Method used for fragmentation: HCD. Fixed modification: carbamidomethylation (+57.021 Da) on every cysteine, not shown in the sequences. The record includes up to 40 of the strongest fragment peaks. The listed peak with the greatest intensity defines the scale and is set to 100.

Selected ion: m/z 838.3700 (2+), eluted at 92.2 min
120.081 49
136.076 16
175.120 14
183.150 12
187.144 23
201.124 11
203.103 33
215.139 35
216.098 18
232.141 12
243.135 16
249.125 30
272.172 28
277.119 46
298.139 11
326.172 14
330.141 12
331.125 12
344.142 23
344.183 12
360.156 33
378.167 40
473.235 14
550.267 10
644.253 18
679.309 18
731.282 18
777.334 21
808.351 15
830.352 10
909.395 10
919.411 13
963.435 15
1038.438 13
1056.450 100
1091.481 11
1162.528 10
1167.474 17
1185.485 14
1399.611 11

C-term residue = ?
Glutamate, i.e. E.

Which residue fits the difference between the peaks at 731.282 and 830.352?
The gap amounts to 99.070; the matching residue is valine (V) at residue mass 99.068.

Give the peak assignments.
644.253 (y5) | 731.282 (y6) | 830.352 (y7) | 1056.450 (y9) | 1185.485 (y10) | 1399.611 (y12) | 277.119 (b2) | 378.167 (b3) | 1038.438 (y9-H2O) | 1167.474 (y10-H2O) | 360.156 (b3-H2O) | 473.235 (b4-H2O) | 249.125 (a2) | 187.144 (TL-CO internal) | 215.139 (TL internal) | 243.135 (LE internal) | 326.172 (PEV internal) | 344.183 (ETL internal) | 679.309 (PEVSHE internal) | 120.081 (F immonium)

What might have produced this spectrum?
FETLEPEVSHEETE, almost certain

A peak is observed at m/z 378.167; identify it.
Ion b3 is the peak at m/z 378.167: the first 3 residues (FET), charge 1+.

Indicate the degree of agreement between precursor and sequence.
The theoretical m/z is 838.3703, which gives an error of -0.4 ppm.